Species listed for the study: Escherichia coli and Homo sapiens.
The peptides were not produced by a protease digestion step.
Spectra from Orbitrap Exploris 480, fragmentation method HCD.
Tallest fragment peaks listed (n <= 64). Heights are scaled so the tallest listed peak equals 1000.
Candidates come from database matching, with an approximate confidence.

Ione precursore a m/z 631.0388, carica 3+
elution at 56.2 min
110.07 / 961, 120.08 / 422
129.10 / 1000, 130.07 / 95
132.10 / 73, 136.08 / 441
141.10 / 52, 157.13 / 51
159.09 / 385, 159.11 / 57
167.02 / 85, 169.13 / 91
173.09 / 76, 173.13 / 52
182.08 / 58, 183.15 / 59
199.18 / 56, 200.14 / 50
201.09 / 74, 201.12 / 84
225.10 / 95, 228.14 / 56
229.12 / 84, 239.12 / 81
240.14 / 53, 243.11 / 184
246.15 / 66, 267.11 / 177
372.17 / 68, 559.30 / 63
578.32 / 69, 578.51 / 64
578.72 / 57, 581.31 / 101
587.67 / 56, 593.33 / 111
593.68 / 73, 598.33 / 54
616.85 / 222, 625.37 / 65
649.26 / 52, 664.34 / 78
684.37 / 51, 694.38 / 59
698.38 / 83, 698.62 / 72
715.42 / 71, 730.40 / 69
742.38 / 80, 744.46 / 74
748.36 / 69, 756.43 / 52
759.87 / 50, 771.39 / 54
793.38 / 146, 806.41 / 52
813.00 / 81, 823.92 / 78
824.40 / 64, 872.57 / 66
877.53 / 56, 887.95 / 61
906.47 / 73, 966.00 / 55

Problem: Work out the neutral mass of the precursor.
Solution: Taking the proton mass 1.00728 off the m/z and then multiplying by 3 gives 1890.095 Da.

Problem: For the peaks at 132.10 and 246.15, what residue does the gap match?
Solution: The gap is 114.05, which matches asparagine (N), residue mass 114.04.

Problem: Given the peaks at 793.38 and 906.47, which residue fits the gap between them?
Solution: With a residue mass of 113.08, leucine or isoleucine (L/I) matches the gap of 113.09.

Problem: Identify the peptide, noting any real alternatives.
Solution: HEALAAAELLKKEKINI
Est. probability: 0.99

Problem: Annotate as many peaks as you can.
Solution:
132.10  y1
246.15  y2
744.46  y6
813.00  y15(2+)
877.53  y16(2+)
267.11  b2
664.34  b7
793.38  b8
906.47  b9
228.14  y2-H2O
229.12  y2-NH3
694.38  b13-NH3(2+)
239.12  a2
625.37  precursor-NH3(3+)
110.07  H immonium

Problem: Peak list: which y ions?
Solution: y1, y2, y6, y15 and y16.

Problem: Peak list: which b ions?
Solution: b2, b7, b8 and b9.

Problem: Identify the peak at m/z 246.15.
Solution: You are looking at y2 at m/z 246.15, which corresponds to the last 2 residues (NI), charge 1+.

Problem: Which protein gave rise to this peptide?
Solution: Transketolase (TKT, P29401, Homo sapiens), residues 513 to 529.